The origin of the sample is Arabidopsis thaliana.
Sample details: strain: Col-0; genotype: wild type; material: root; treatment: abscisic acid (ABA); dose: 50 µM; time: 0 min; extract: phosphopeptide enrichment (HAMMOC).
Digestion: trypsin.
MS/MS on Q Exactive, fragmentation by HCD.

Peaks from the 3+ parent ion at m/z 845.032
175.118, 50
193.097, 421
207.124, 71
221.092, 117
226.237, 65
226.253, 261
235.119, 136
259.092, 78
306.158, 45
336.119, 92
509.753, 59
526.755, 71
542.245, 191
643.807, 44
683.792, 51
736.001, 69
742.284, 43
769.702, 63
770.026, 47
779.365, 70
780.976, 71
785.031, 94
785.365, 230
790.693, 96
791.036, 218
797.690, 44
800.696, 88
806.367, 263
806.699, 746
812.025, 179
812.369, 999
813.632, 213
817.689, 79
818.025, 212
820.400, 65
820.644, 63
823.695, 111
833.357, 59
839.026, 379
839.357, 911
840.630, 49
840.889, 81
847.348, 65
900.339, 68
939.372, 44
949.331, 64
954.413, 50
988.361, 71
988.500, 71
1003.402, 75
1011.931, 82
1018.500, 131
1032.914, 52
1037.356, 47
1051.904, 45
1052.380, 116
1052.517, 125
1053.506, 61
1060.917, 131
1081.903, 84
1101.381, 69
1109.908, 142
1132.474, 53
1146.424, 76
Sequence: QTTSM(+15.99)DKDM(+15.99)IPHPTSGS(+79.97)TLSMR (tentative)
Precursor neutral mass: 2532.074 Da
Peak labels:
175.118, 50 y1
193.097, 421 ?
207.124, 71 ?
221.092, 117 ?
226.237, 65 ?
226.253, 261 ?
235.119, 136 ?
259.092, 78 ?
306.158, 45 y2
336.119, 92 ?
509.753, 59 y10-H3PO4++
526.755, 71 ?
542.245, 191 ?
643.807, 44 ?
683.792, 51 ?
736.001, 69 ?
742.284, 43 ?
769.702, 63 ?
770.026, 47 ?
779.365, 70 ?
780.976, 71 ?
785.031, 94 ?
785.365, 230 ?
790.693, 96 ?
791.036, 218 ?
797.690, 44 ?
800.696, 88 ?
806.367, 263 ?
806.699, 746 ?
812.025, 179 ?
812.369, 999 precursor-H3PO4+++
813.632, 213 ?
817.689, 79 ?
818.025, 212 ?
820.400, 65 y8-H3PO4
820.644, 63 ?
823.695, 111 precursor-CH4SO+++
833.357, 59 ?
839.026, 379 precursor-H2O+++
839.357, 911 precursor-NH3+++
840.630, 49 ?
840.889, 81 ?
847.348, 65 ?
900.339, 68 ?
939.372, 44 ?
949.331, 64 ?
954.413, 50 ?
988.361, 71 ?
988.500, 71 ?
1003.402, 75 ?
1011.931, 82 ?
1018.500, 131 y10-H3PO4
1032.914, 52 ?
1037.356, 47 ?
1051.904, 45 ?
1052.380, 116 ?
1052.517, 125 ?
1053.506, 61 ?
1060.917, 131 ?
1081.903, 84 ?
1101.381, 69 ?
1109.908, 142 ?
1132.474, 53 ?
1146.424, 76 ?